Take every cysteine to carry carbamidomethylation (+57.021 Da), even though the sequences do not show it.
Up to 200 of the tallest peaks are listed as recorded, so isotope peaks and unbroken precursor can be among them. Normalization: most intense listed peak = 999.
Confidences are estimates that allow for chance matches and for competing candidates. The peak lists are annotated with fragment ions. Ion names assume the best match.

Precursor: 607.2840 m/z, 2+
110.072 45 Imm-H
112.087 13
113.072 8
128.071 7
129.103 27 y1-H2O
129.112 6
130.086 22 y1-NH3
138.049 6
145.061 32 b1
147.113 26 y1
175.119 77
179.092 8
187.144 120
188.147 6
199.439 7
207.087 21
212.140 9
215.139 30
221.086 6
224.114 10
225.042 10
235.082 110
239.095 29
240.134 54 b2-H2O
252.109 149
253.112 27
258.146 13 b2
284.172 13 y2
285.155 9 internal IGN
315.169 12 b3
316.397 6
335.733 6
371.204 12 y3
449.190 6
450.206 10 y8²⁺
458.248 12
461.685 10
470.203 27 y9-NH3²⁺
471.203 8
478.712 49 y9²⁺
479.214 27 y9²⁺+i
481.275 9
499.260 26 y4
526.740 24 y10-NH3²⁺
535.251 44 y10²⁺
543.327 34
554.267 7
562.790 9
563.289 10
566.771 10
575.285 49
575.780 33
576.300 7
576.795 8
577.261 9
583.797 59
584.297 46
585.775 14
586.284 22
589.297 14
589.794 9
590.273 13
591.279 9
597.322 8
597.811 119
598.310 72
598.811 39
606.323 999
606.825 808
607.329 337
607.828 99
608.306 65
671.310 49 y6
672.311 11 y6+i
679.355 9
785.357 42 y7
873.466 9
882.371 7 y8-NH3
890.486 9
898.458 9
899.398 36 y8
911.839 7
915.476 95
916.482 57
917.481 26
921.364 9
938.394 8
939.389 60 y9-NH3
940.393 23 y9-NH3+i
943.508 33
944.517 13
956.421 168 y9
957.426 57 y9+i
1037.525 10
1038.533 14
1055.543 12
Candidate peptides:
1) [+43.0058]-TIGNNGDQSHK - 99%
Modifications: carbamylation on the N-terminus; Elemental formula: C47H76N18O20; Share of listed intensity explained: 19%; Backbone bonds with an ion: 9 of 10; Precursor neutral mass: 1212.553 Da

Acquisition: The sample was taken from Homo sapiens. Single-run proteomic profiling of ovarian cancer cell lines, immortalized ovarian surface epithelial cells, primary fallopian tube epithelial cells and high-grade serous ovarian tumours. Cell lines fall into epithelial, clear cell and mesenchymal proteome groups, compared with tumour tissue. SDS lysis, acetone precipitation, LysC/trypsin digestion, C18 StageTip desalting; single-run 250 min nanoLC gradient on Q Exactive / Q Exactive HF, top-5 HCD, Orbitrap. Recorded for this sample: material: cell line; strain: SNU119. Proteins were proteolysed with trypsin. Dissociation method: HCD.